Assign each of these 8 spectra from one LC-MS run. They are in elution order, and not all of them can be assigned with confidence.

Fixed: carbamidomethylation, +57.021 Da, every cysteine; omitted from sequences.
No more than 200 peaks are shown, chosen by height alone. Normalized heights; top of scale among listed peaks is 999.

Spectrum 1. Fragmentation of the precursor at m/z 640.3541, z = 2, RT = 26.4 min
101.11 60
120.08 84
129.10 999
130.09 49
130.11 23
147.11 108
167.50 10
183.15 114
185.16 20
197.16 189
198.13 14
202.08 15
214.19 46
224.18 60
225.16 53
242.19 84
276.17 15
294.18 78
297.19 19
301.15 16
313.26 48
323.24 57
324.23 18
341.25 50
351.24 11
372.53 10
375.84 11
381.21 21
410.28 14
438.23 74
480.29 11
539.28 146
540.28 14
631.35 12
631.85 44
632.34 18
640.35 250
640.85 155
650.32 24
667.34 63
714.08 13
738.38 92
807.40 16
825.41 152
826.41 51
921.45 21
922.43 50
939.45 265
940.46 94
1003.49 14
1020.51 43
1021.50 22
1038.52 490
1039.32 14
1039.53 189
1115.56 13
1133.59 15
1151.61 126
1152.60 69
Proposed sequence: KIVNSAQTGSFK
Confidence in the match: very high
Modifications: none
Precursor error: +0.3 ppm
Neutral mass: 1278.694 Da
Ions assigned:
  101.11 a1
  120.08 F immonium
  129.10 y1-H2O
  130.09 y1-NH3
  130.11 y1-H2O iso1
  147.11 y1
  202.08 int(NS)
  214.19 a2
  224.18 b2-H2O
  225.16 b2-NH3
  242.19 b2
  276.17 y2-H2O
  294.18 y2
  301.15 int(VNS)
  313.26 a3
  323.24 b3-H2O
  324.23 b3-NH3
  341.25 b3
  381.21 y3
  438.23 y4
  539.28 y5
  540.28 y5 iso1
  631.35 p-H2O(2+)
  631.85 p-NH3(2+)
  632.34 p-NH3(2+) iso1
  640.35 p(2+)
  640.85 p(2+) iso1
  650.32 y6-NH3
  667.34 y6
  738.38 y7
  807.40 y8-H2O
  825.41 y8
  826.41 y8 iso1
  921.45 y9-H2O
  922.43 y9-NH3
  939.45 y9
  940.46 y9 iso1
  1020.51 y10-H2O
  1038.52 y10
  1039.53 y10 iso1
  1133.59 b11
  1151.61 y11
  1152.60 y11 iso1

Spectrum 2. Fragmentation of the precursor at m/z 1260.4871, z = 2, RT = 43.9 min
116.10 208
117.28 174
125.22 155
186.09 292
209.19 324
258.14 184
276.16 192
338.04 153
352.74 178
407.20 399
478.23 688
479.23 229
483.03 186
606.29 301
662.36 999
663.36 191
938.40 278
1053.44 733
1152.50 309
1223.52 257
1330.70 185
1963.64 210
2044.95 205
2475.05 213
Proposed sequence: NADM(ox)SEDM(ox)QQDAVDCATQAMEK
Confidence in the match: high
Modifications: oxidation on M4 and oxidation on M8
Precursor error: +1.6 ppm
Neutral mass: 2518.960 Da
Ions assigned:
  186.09 b2
  258.14 y2-H2O
  276.16 y2
  407.20 y3
  478.23 y4
  479.23 y4 iso1
  606.29 y5
  938.40 y8
  1053.44 y9
  1152.50 y10
  1223.52 y11

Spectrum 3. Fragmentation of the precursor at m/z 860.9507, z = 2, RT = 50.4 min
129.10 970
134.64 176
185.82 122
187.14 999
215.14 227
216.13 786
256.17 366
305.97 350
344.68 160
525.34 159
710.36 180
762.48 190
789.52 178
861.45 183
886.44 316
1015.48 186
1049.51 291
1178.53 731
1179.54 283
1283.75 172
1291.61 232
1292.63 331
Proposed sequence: TISKLEYSNFSIRY
Confidence in the match: high
Modifications: none
Precursor error: +2.1 ppm
Neutral mass: 1719.887 Da
Ions assigned:
  187.14 a2
  215.14 b2
  216.13 int(SK)
  525.34 b5-H2O
  710.36 y11(2+)
  886.44 y7
  1049.51 y8
  1178.53 y9
  1179.54 y9 iso1
  1291.61 y10

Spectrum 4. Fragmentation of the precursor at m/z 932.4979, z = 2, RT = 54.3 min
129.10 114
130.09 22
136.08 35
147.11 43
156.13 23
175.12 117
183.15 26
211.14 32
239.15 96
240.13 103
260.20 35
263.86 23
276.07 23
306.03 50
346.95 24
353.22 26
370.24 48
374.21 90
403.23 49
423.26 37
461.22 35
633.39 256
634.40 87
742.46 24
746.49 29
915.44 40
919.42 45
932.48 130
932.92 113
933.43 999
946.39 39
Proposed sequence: QKLFQEDNDIPLYLK
Confidence in the match: high
Modifications: none
Precursor error: +1.8 ppm
Neutral mass: 1862.981 Da
Ions assigned:
  129.10 y1-H2O
  130.09 y1-NH3
  136.08 Y immonium
  147.11 y1
  183.15 int(IP-CO)
  211.14 int(IP)
  239.15 b2-H2O
  240.13 b2-NH3
  260.20 y2
  353.22 b3-NH3
  370.24 b3
  374.21 int(PLY)
  423.26 y3
  633.39 y5
  634.40 y5 iso1
  746.49 y6

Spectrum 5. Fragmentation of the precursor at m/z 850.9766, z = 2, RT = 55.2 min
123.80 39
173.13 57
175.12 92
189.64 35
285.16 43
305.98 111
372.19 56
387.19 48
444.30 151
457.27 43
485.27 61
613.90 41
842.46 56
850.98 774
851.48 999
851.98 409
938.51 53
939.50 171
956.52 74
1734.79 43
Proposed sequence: SINGILFPGGSVDLRR
Confidence in the match: high
Modifications: none
Precursor error: +1.0 ppm
Neutral mass: 1699.939 Da
Ions assigned:
  173.13 a2
  175.12 y1
  372.19 b4
  444.30 y3
  457.27 a5
  485.27 b5
  850.98 p(2+)
  851.48 p(2+) iso1
  851.98 p(2+) iso2
  938.51 b10-H2O
  939.50 b10-NH3
  956.52 b10

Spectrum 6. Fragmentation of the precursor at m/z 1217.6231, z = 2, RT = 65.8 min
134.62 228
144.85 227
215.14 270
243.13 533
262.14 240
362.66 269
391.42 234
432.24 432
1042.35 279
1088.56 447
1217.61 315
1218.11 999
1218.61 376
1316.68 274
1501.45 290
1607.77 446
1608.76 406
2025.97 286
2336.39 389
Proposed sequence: ELLQTELSGFLDAQKDVDAVDK
Confidence in the match: high
Modifications: none
Precursor error: +1.7 ppm
Neutral mass: 2433.232 Da
Ions assigned:
  215.14 a2
  243.13 b2
  262.14 y2
  432.24 y4
  1088.56 y10
  1316.68 y12
  1607.77 y15
  1608.76 y15 iso1

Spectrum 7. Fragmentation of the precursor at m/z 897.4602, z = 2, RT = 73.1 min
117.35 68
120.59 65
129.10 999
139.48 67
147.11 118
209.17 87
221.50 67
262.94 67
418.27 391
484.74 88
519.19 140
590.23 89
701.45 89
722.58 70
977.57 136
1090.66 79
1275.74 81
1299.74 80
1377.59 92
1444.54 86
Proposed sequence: DDKCANLFEALVGTLK
Confidence in the match: high
Modifications: only the fixed ones
Precursor error: +1.6 ppm
Neutral mass: 1792.906 Da
Ions assigned:
  129.10 y1-H2O
  147.11 y1
  418.27 y4
  519.19 b4
  590.23 b5
  977.57 y9
  1090.66 y10
  1275.74 y12

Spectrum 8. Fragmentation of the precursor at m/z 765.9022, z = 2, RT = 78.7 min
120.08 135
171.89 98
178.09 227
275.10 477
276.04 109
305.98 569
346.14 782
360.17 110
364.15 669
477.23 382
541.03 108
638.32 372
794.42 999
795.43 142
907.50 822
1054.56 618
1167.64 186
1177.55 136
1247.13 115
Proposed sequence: GYSSASKIIFGSGTR
Confidence in the match: low
Neutral mass: 1529.790 Da
Ions assigned:
  120.08 F immonium
  477.23 y5
  794.42 b8
  907.50 b9
  1054.56 b10

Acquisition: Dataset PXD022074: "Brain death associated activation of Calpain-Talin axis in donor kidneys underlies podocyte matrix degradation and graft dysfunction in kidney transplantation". The sample was sourced from Homo sapiens. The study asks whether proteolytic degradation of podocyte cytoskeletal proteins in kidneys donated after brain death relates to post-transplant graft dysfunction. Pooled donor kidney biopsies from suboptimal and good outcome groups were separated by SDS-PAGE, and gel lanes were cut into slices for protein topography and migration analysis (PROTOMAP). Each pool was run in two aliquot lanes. Experimental condition: run type: fraction series; material: kidney cortex biopsy, pooled; fraction: gel slice 24. Peptides were produced with trypsin as the protease. Run on Q Exactive HF.